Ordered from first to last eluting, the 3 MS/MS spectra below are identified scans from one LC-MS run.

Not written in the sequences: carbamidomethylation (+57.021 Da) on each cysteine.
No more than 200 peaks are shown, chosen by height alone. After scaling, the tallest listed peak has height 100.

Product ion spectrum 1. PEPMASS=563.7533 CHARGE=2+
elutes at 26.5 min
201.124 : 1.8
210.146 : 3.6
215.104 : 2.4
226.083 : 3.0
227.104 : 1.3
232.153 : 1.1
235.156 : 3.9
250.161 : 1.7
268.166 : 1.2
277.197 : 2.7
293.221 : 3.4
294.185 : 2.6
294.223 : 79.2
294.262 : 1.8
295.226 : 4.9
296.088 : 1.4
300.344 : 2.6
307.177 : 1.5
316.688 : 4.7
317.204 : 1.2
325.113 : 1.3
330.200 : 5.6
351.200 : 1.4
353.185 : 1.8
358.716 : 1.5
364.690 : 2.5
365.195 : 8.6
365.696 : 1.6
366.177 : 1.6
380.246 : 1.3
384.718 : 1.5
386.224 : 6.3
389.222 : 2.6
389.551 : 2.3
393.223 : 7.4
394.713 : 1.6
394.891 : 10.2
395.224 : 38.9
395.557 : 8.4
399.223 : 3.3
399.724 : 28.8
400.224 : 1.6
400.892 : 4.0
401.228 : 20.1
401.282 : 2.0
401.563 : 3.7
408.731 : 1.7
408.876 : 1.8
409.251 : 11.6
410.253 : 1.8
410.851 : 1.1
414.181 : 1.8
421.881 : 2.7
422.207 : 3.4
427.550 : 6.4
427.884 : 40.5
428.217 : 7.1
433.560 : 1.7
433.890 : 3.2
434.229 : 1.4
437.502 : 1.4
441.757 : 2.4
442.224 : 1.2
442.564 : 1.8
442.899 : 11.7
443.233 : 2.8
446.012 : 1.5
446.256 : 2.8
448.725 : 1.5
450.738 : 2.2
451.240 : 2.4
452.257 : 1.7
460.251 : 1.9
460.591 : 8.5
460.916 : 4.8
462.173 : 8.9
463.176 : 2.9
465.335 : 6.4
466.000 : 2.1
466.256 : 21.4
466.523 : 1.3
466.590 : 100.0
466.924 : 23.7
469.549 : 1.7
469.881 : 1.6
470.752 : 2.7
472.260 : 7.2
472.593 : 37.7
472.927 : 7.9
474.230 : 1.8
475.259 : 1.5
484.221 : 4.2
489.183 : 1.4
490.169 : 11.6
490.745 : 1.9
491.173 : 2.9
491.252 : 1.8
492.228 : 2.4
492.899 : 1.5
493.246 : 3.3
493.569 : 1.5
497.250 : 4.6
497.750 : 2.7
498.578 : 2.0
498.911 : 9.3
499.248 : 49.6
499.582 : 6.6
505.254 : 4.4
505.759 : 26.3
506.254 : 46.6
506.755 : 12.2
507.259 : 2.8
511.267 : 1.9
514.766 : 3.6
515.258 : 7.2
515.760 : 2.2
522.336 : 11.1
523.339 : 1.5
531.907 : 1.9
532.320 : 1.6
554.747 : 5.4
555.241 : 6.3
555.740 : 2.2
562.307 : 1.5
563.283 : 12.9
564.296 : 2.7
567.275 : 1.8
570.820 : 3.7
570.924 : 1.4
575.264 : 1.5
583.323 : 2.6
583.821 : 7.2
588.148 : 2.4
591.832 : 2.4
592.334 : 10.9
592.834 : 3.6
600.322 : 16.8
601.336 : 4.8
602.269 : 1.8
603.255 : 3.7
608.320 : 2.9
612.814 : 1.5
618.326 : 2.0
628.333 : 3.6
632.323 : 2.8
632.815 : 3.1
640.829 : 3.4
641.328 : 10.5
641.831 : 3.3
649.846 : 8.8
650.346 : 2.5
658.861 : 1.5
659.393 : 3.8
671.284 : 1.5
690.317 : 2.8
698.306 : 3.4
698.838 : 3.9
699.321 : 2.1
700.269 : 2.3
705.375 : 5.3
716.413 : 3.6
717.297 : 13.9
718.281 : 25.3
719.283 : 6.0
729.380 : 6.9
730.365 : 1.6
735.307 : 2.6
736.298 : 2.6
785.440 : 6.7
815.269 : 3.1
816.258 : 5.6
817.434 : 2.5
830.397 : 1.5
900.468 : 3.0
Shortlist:
  QDS(ph)GHLDLR(+6): 99%
Elemental formula: C36[13C]6H70N15O19P | Theoretical neutral mass: 1125.4911 Da | Matched intensity: 16% | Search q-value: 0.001 | Organism: Homo sapiens | Residues the ladder does not order: Q1-S3, L8-R9
Peak identities: 226.083: b2-H2O, 277.197: y2-NH3, 294.223: y2, 295.226: y2+i, 330.200: y5²⁺, 393.223: y7-H3PO4²⁺, 409.251: y3, 410.253: y3+i, 450.738: y8-H3PO4²⁺, 451.240: y8-H3PO4²⁺+i, 514.766: precursor-H3PO4²⁺, 522.336: y4, 523.339: y4+i, 554.747: precursor-H2O²⁺, 555.241: precursor-NH3²⁺, 555.740: precursor-NH3²⁺+i, 588.148: b5-NH3, 659.393: y5, 716.413: y6, 735.307: b7-H3PO4, 785.440: y7-H3PO4, 815.269: b7-H2O, 816.258: b7-NH3, 900.468: y8-H3PO4

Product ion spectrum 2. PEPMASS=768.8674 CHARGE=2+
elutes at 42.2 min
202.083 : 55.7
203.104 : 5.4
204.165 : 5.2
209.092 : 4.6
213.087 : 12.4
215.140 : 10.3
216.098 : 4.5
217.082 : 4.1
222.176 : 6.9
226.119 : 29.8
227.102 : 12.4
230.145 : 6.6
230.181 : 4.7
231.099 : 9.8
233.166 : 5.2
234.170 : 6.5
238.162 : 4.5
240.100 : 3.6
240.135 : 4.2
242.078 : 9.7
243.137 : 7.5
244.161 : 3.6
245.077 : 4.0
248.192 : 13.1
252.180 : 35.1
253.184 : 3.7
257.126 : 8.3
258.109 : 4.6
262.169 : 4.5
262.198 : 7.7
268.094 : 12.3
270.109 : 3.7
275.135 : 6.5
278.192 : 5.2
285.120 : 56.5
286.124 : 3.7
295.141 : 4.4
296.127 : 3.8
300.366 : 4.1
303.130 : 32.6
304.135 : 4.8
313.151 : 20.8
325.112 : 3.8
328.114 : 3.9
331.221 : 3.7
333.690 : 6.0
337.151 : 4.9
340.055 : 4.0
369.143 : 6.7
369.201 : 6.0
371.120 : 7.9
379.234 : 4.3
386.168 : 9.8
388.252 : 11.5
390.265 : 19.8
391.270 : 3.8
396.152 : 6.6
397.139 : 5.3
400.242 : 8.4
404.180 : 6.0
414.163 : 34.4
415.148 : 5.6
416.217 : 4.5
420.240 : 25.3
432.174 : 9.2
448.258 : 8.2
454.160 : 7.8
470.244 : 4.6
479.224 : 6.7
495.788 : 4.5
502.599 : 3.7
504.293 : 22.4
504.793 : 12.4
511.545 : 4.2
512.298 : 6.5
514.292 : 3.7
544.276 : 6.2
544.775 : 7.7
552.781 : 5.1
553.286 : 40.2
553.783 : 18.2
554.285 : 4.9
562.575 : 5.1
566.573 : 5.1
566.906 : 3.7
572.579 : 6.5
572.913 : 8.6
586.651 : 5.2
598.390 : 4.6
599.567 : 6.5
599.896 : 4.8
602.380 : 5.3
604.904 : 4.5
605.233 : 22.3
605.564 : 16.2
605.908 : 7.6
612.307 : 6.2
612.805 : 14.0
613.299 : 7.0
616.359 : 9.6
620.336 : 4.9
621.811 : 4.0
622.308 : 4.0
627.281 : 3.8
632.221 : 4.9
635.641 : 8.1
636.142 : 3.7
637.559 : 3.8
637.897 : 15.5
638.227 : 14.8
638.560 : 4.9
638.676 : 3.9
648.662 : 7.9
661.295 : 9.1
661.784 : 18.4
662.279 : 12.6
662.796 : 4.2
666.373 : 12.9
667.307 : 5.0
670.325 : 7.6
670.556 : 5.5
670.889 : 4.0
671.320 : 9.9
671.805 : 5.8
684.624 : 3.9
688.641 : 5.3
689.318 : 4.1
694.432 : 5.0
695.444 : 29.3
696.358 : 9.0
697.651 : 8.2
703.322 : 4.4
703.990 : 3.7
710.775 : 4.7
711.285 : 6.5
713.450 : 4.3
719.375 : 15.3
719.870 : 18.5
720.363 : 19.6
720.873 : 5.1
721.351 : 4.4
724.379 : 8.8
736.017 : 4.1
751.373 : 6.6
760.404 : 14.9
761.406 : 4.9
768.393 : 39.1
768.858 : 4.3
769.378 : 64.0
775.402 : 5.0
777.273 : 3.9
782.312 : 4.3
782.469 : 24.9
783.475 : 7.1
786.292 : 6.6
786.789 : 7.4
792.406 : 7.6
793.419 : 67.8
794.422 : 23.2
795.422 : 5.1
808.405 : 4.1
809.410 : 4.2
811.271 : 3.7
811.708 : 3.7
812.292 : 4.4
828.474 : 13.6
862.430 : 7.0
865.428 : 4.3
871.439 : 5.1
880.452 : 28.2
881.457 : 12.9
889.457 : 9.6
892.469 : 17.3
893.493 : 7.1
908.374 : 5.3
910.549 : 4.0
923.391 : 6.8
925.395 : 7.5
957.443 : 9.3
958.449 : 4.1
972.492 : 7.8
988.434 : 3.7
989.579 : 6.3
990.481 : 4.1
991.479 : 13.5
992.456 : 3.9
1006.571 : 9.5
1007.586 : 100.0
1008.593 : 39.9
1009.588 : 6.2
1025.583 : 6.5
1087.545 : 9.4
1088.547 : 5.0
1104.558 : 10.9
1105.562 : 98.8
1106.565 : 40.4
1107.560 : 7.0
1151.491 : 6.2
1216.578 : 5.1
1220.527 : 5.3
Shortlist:
  SNTEPQSPPIAS(ph)PK(+4): 99%
Elemental formula: C62H98[2H]4N17O26P | Theoretical neutral mass: 1535.7171 Da | Matched intensity: 46% | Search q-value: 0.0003 | Organism: Homo sapiens | Residues the ladder does not order: S1-N2, P5-Q6, P8-S12, P13-K14
Peak identities: 202.083: b2, 203.104: internal-TE-CO, 209.092: internal-EP-H2O, 213.087: internal-TE-H2O, 216.098: internal-NT, 226.119: internal-PQ, 227.102: internal-EP, 230.181: y2-H2O, 231.099: internal-TE, 248.192: y2, 275.135: a3, 285.120: b3-H2O, 286.124: b3-H2O+i, 295.141: internal-PQS-H2O, 303.130: b3, 304.135: b3+i, 313.151: internal-PQS, 379.234: internal-PPIA, 388.252: y4-H3PO4, 404.180: a4, 414.163: b4-H2O, 415.148: b4-NH3, 432.174: b4, 504.293: y10-H3PO4²⁺, 504.793: y10-H3PO4²⁺+i, 544.276: y10-H2O²⁺, 544.775: y10-NH3²⁺, 553.286: y10²⁺, 553.783: y10²⁺+i, 554.285: y10²⁺+2i, 598.390: y6-H3PO4, 695.444: y7-H3PO4, 775.402: y7-H2O, 782.469: y8-H3PO4, 783.475: y8-H3PO4+i, 793.419: y7, 794.422: y7+i, 795.422: y7+2i, 880.452: y8, 881.457: y8+i, 991.479: y9-NH3, 1007.586: y10-H3PO4, 1008.593: y10-H3PO4+i, 1009.588: y10-H3PO4+2i, 1087.545: y10-H2O, 1088.547: y10-H2O+i, 1105.562: y10, 1106.565: y10+i, 1107.560: y10+2i

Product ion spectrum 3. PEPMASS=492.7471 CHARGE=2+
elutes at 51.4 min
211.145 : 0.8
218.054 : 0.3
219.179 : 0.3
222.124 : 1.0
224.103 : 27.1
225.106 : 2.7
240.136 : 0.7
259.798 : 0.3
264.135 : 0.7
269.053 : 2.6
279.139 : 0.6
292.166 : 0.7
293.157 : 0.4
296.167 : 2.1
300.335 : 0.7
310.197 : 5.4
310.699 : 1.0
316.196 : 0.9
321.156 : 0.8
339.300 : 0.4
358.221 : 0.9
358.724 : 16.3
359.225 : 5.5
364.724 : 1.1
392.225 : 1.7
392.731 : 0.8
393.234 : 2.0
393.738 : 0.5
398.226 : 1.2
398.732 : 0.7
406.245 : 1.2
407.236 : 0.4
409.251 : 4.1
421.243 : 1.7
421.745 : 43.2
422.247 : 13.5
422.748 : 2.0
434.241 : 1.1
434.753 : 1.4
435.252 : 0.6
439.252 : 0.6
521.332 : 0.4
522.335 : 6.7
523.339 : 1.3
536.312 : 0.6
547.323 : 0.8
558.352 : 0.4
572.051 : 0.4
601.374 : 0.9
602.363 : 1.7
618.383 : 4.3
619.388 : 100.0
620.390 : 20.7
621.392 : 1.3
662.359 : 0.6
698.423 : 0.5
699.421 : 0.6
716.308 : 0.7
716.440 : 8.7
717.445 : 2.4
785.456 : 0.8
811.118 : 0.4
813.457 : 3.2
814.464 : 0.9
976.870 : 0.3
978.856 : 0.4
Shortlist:
  TS(ph)PPLLDR(+6): 95%
Elemental formula: C33[13C]6H68N11O16P | Theoretical neutral mass: 983.4784 Da | Matched intensity: 61% | Organism: Homo sapiens | Residues the ladder does not order: T1-S2, D7-R8
Peak identities: 211.145: internal-PL, 269.053: b2, 279.139: y2-NH3, 296.167: y2, 310.197: y5²⁺, 310.699: y5²⁺+i, 358.724: y6²⁺, 359.225: y6²⁺+i, 392.225: y3-NH3, 393.234: y7-H3PO4²⁺, 393.738: y7-H3PO4²⁺+i, 409.251: y3, 439.252: internal-PLLD, 522.335: y4, 523.339: y4+i, 536.312: internal-PPLLD, 601.374: y5-H2O, 602.363: y5-NH3, 619.388: y5, 620.390: y5+i, 621.392: y5+2i, 698.423: y6-H2O, 699.421: y6-NH3, 716.440: y6, 717.445: y6+i, 785.456: y7-H3PO4

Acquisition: Derived from Homo sapiens. The sample: strain: Jurkat (CD22BBz CAR clone) co-incubated with NALM6; material: cells; time: 15 min co-incubation; extract: phosphopeptides (TiO2 and Fe-NTA enrichment); fraction: high pH fraction 6. Enzyme used for proteolysis: trypsin. The fragmentation method was HCD, and the measurements were made on Q Exactive HF-X.